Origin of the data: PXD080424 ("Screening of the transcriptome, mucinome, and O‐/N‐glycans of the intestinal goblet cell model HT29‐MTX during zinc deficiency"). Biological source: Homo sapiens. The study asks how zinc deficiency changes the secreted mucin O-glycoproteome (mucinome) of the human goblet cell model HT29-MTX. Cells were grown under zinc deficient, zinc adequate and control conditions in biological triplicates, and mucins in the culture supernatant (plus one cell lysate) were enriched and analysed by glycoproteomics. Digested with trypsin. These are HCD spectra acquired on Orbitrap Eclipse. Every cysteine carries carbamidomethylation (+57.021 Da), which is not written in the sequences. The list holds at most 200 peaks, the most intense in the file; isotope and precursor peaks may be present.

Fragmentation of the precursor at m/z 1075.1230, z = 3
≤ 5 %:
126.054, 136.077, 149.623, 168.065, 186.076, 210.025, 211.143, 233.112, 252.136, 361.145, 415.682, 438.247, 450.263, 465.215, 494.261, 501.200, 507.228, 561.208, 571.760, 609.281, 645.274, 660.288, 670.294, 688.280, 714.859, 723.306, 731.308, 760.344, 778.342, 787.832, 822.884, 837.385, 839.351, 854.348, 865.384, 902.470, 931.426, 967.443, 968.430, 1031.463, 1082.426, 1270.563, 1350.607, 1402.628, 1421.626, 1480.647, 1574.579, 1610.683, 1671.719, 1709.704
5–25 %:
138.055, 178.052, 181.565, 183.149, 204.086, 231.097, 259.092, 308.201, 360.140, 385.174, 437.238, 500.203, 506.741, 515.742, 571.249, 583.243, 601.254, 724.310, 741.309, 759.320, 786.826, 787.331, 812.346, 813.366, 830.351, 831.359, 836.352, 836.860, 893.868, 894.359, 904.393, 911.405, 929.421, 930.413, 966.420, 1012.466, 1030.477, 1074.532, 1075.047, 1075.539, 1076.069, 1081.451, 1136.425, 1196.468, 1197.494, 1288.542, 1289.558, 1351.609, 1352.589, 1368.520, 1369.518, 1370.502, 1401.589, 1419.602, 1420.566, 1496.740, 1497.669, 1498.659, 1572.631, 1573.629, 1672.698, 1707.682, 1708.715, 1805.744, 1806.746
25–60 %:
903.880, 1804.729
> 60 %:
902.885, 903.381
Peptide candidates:
1. PTADDTSAAVTEEMPPLEGDDDTSRMEEVD: 0.99
Chemical formula: C129H203N33O59S2
Theoretical neutral mass: 3222.3340 Da
Mass error: +4.1 ppm
Backbone bonds with an ion: 18 of 29
Organism: Homo sapiens
Specificity: one end was not made by the enzyme
Peak assignments: 233.112 (y_2), 778.342 (y_6), 865.384 (y_7), 966.420 (y_8), 1081.451 (y_9), 1196.468 (y_10), 1368.520 (y_12), 1707.682 (y_15), 854.348 (y_15++), 1804.729 (y_16), 902.885 (y_16++), 1197.494 (y_21++), 385.174 (b_4), 500.203 (b_5), 601.254 (b_6), 688.280 (b_7), 759.320 (b_8), 830.351 (b_9), 929.421 (b_10), 1030.477 (b_11), 1288.542 (b_13), 1419.602 (b_14), 760.344 (y_6-H2O), 893.868 (y_16-H2O++), 252.136 (b_3-H2O), 583.243 (b_6-H2O), 741.309 (b_8-H2O), 812.346 (b_9-H2O), 911.405 (b_10-H2O), 1012.466 (b_11-H2O), 1270.563 (b_13-H2O), 1401.589 (b_14-H2O), 660.288 (a_7), 183.149 (PL-CO internal), 211.143 (PL internal), 231.097 (TE internal), 259.092 (EE internal), 360.140 (TEE internal), 437.238 (PPLE internal), 494.261 (PPLEG internal), 361.145 (TEE internal isotope), 831.359 (b_9 isotope), 903.381 (y_16++ isotope), 903.880 (y_16++ 2nd isotope), 1369.518 (y_12 isotope), 1805.744 (y_16 isotope), 1806.746 (y_16 2nd isotope)